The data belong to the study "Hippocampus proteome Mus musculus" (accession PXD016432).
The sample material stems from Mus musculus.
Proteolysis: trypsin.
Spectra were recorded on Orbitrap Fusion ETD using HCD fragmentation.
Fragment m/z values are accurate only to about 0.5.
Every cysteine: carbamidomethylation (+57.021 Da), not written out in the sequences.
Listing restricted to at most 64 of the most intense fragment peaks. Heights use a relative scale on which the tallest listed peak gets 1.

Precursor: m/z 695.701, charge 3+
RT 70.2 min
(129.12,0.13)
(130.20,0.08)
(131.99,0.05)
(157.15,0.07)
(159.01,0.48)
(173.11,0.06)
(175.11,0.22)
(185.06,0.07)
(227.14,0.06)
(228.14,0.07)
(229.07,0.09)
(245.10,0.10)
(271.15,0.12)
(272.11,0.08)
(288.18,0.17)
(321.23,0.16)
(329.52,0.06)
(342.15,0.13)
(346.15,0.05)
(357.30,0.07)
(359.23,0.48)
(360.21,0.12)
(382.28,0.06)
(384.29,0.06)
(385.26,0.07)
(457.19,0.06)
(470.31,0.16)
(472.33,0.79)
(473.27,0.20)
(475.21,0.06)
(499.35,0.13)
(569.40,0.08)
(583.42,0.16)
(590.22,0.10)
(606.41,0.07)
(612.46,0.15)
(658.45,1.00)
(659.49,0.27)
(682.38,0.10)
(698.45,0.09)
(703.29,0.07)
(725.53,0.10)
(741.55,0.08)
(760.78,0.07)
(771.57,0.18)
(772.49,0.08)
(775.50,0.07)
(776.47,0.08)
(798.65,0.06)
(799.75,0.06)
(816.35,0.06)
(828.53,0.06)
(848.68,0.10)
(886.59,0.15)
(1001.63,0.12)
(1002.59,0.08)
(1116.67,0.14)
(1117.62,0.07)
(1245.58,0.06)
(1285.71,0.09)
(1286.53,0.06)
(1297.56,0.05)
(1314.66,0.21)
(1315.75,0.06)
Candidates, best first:
* [Carbamyl]-VKEVLLDEDDDLWIALR | toss-up, 60%
* VK[Carbamyl]EVLLDEDDDLWIALR | long shot, 10%
The fragments leave the site open.
Fragment ions (first sequence): 175.11 y1 | 288.18 y2 | 359.23 y3 | 472.33 y4 | 658.45 y5 | 771.57 y6 | 886.59 y7 | 1001.63 y8 | 1116.67 y9 | 1245.58 y10 | 271.15 b2 | 499.35 b4 | 612.46 b5 | 725.53 b6 | 1314.66 b11 | 157.15 y1-H2O | 382.28 b3-H2O | 159.01 imm W | 360.21 y3 isotope | 473.27 y4 isotope | 659.49 y5 isotope | 772.49 y6 isotope | 1002.59 y8 isotope | 1117.62 y9 isotope | 1315.75 b11 isotope